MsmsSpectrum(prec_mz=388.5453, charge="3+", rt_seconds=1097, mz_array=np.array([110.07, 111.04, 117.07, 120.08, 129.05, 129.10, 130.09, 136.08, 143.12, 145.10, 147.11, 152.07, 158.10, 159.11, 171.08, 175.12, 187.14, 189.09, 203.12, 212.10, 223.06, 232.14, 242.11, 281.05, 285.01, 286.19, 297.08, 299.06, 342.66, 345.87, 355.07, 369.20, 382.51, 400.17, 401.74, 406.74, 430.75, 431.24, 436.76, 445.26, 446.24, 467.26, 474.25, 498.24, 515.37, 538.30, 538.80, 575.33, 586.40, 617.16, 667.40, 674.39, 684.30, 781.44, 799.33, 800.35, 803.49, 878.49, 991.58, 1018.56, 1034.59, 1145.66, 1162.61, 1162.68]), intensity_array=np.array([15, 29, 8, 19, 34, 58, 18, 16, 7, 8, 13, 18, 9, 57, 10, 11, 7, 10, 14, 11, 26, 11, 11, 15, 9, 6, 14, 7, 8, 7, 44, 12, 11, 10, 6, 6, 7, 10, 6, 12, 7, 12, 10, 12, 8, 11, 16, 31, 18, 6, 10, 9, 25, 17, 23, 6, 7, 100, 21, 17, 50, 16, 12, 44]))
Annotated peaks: 147.11 [y1 +K]; 575.33 [y5]; 674.39 [y6 +V]; 467.26 [y9^2+ +STA]; 129.10 [y1-H2O]; 130.09 [y1-NH3]; 203.12 [a2]
Top candidate: MVSTAVGSRQK (highly likely, 90%)
Modifications: none
Monoisotopic mass: 1162.6128 Da
Protein match: Supervillin (SVIL, O95425)
Protein positions: 1788-1798
Protein's organism: Homo sapiens
Order not shown by the fragments: M1-V2, S3-A5, G7-Q10
Further peaks fit a co-eluting peptide: ATLPNQVHRK, 3+, precursor 388.56. Ions: 667.40 [y5]; 781.44 [y6]; 878.49 [y7]; 991.58 [y8]

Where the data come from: Organism(s): Homo sapiens. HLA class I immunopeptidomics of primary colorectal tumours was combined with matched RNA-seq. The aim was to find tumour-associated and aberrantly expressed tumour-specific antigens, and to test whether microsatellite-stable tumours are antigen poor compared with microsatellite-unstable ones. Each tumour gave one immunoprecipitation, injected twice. Sample conditions: material: primary tumor tissue (colon); clinical group: colorectal adenocarcinoma; extract: HLA class I peptides (W6/32 immunoprecipitation). Data were acquired on peptides that had not been treated with a protease. Spectra from Orbitrap Ascend.